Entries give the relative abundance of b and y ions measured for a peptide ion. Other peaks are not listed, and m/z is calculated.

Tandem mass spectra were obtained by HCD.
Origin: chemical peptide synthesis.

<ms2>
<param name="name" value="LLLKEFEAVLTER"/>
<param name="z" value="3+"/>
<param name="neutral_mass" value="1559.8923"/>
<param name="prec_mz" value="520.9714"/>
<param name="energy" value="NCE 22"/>
<peak_mz>175.119 227.175 259.650 304.162 309.184 340.259 344.703 405.209 437.258 472.776 518.293 522.310 578.852 611.327 617.362 629.376 667.869 688.399 724.411 744.465 817.441 873.508 944.545 1043.614</peak_mz>
<y>2 24 21 7 15 2 6 60 12 28 100 19 4 4 19 2 51 11 8 2 2 9 34 13</y>
<label>"y1" "b2" "y4 2+" "y2" "y5 2+" "b3" "y6 2+" "y3" "b7 2+" "b8 2+" "y4" "b9 2+" "b10 2+" "y10 2+" "y5" "b11 2+" "y11 2+" "y6" "y12 2+" "b6" "y7" "b7" "b8" "b9"</label>
</ms2>

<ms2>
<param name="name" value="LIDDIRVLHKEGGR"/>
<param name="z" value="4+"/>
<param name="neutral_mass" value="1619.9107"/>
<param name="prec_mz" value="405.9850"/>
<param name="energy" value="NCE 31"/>
<peak_mz>175.119 227.175 232.140 273.653 289.162 342.183 388.904 398.725 418.204 427.246 448.259 457.229 465.588 503.283 526.310 546.299 582.852 640.365 683.358 697.879 796.442 825.483</peak_mz>
<y>14 8 2 25 28 17 94 3 72 21 3 2 98 100 3 48 33 18 9 49 1 11</y>
<label>"y1" "b2" "y2" "y5 2+" "y3" "y6 2+" "y10 3+" "y7 2+" "y4" "y11 3+" "y8 2+" "b4" "y12 3+" "y13 3+" "y9 2+" "y5" "y10 2+" "y11 2+" "y6" "y12 2+" "y7" "b7"</label>
</ms2>

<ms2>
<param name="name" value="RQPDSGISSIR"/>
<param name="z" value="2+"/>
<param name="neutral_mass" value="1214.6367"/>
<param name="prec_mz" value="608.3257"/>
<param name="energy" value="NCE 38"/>
<peak_mz>175.119 285.167 288.203 375.235 421.212 462.267 497.247 521.270 632.373 641.300 719.405 754.384 834.432 841.416 928.448 931.484 1041.532 1059.543</peak_mz>
<y>84 25 9 6 6 9 72 6 7 31 100 17 14 10 25 90 18 31</y>
<label>"y1" "b2" "y2" "y3" "b8 2+" "y4" "b4" "b10 2+" "y6" "b6" "y7" "b7" "y8" "b8" "b9" "y9" "b10" "y10"</label>
</ms2>

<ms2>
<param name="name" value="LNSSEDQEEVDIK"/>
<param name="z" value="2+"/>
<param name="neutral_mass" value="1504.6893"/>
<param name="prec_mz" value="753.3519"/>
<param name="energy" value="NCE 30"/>
<peak_mz>147.113 228.134 260.197 315.166 375.224 430.722 474.292 603.335 639.788 646.268 696.810 732.377 774.326 860.436 903.369 975.463 1032.412 1104.505 1191.538 1246.507 1278.570 1392.613</peak_mz>
<y>42 91 58 23 60 2 34 31 2 6 4 38 2 30 2 71 3 44 56 5 100 14</y>
<label>"y1" "b2" "y2" "b3" "y3" "y7 2+" "y4" "y5" "y11 2+" "b6" "y12 2+" "y6" "b7" "y7" "b8" "y8" "b9" "y9" "y10" "b11" "y11" "y12"</label>
</ms2>

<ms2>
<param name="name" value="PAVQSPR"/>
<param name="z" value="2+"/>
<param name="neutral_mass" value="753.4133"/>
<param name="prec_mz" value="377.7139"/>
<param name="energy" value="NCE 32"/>
<peak_mz>169.097 175.119 268.166 272.172 359.204 396.224 487.262 586.331 657.368</peak_mz>
<y>53 15 5 12 16 1 40 73 100</y>
<label>"b2" "y1" "b3" "y2" "y3" "b4" "y4" "y5" "y6"</label>
</ms2>

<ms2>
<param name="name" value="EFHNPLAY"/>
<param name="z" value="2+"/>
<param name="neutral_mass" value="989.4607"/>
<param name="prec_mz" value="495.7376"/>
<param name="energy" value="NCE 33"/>
<peak_mz>182.081 253.118 313.140 414.177 463.255 528.220 625.273 738.357 809.394</peak_mz>
<y>100 30 3 27 2 53 23 16 10</y>
<label>"y1" "y2" "b5 2+" "b3" "y4" "b4" "b5" "b6" "b7"</label>
</ms2>

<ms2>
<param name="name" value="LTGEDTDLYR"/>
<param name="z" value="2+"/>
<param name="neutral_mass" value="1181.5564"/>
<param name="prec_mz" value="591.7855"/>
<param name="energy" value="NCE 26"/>
<peak_mz>175.119 215.139 338.182 401.203 451.266 484.720 516.230 535.243 566.293 667.341 732.305 782.368 911.411 968.432 1069.480</peak_mz>
<y>5 36 6 4 6 2 3 26 7 12 2 26 9 100 25</y>
<label>"y1" "b2" "y2" "b4" "y3" "y8 2+" "b5" "y9 2+" "y4" "y5" "b7" "y6" "y7" "y8" "y9"</label>
</ms2>

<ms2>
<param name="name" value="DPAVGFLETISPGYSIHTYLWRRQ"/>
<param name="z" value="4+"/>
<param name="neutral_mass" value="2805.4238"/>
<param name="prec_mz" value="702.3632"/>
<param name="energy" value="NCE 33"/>
<peak_mz>147.076 213.087 284.124 383.193 440.214 508.269 527.276 559.627 580.310 587.282 588.637 636.852 680.368 700.366 761.899 790.410 829.409 838.936 882.452 921.505 930.457 938.995 989.518 1054.040 1159.612</peak_mz>
<y>30 10 27 8 5 2 2 33 5 13 9 2 10 12 8 31 11 100 71 2 13 15 10 6 2</y>
<label>"y1" "b2" "b3" "b4" "b5" "y11 3+" "y12 3+" "y13 3+" "y8 2+" "b6" "y14 3+" "y9 2+" "y10 2+" "b7" "y11 2+" "y12 2+" "b8" "y13 2+" "y14 2+" "y6" "b9" "y15 2+" "y16 2+" "y17 2+" "y8"</label>
</ms2>

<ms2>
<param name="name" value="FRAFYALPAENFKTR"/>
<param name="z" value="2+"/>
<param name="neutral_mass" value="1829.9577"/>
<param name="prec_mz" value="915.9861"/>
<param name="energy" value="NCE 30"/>
<peak_mz>175.119 304.177 375.214 665.373 828.930 842.452 869.467 962.505 1075.589 1146.627 1166.599 1309.690 1527.795 1656.853</peak_mz>
<y>83 45 14 43 47 49 52 100 30 49 36 32 40 24</y>
<label>"y1" "b2" "b3" "y5" "b14 2+" "y14 2+" "b7" "y8" "y9" "y10" "b10" "y11" "y13" "b14"</label>
</ms2>

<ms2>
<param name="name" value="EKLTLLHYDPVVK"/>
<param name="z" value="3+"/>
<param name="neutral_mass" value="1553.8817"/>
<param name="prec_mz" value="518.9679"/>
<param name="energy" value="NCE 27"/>
<peak_mz>147.113 246.181 371.229 418.255 429.229 442.302 485.771 542.313 557.301 592.837 605.827 649.379 655.361 698.445 720.393 857.452 970.536</peak_mz>
<y>27 13 7 7 30 60 13 13 17 47 3 100 10 3 33 27 3</y>
<label>"y1" "y2" "b3" "b7 2+" "y7 2+" "y4" "y8 2+" "y9 2+" "b9 2+" "y10 2+" "b10 2+" "y11 2+" "b11 2+" "b6" "y6" "y7" "y8"</label>
</ms2>